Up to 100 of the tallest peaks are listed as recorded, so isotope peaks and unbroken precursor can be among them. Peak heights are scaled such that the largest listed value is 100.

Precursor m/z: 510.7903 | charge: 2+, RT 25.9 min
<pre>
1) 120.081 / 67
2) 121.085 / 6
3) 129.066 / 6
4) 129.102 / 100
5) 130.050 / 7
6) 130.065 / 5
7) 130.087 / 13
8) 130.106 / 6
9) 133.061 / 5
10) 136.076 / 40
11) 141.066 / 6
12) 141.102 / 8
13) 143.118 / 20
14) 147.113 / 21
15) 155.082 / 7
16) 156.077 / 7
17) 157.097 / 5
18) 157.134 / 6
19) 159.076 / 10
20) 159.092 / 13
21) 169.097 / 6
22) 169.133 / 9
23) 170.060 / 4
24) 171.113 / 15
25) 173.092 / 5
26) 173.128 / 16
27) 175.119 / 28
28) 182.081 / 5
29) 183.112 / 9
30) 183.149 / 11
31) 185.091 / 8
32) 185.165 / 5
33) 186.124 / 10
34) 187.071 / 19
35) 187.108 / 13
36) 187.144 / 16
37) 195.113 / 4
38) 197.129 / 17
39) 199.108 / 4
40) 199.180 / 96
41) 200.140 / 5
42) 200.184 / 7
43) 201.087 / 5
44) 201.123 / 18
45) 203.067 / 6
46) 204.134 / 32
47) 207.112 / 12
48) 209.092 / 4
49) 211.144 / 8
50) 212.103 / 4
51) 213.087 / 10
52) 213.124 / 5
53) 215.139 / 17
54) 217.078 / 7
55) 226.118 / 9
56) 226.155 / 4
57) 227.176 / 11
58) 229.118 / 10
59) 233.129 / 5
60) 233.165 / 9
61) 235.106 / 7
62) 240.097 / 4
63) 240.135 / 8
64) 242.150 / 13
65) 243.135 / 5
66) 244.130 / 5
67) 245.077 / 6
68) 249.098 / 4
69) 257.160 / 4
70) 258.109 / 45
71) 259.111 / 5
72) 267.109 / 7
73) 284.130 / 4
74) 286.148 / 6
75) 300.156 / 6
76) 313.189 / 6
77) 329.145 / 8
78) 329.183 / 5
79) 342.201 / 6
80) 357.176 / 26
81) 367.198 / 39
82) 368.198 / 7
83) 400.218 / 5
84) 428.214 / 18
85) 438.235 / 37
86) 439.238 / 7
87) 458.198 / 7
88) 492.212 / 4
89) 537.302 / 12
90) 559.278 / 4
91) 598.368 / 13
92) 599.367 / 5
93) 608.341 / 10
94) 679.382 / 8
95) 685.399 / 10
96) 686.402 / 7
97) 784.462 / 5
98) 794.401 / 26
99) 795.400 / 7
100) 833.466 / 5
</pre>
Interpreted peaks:
y1	147.113
y2	204.134
y3	367.198
y4	438.235
y5	537.302
y6	608.341
y7	679.382
y8	794.401
b2	227.176
b3	342.201
y1-H2O	129.102
y1-NH3	130.087
y2-H2O	186.124
y2-NH3	187.108
a2	199.180
int(AAV)	242.150
int(DAA)	258.109
int(IDA)	300.156
int(AAVA)	313.189
int(DAAV)	357.176
immonium Y	136.076
a2 isotope	200.184
int(DAA) isotope	259.111
y3 isotope	368.198
y4 isotope	439.238
y8 isotope	795.400
Candidate: LIDAAVAYGK
Assignment confidence: 99%
Next best: nothing close
Formula: C47H77N11O14; Calculated mass: 1019.5651 Da; Error: +0.9 ppm; Source protein: Transaldolase (AA0117_g5183, A0A177DIQ1); Order taken from the database: none

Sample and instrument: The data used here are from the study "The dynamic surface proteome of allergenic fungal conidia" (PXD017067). Recorded for this sample: organism: Alternaria alternata; material: resting conidia. The digesting enzyme was trypsin. Spectra were acquired on Q Exactive.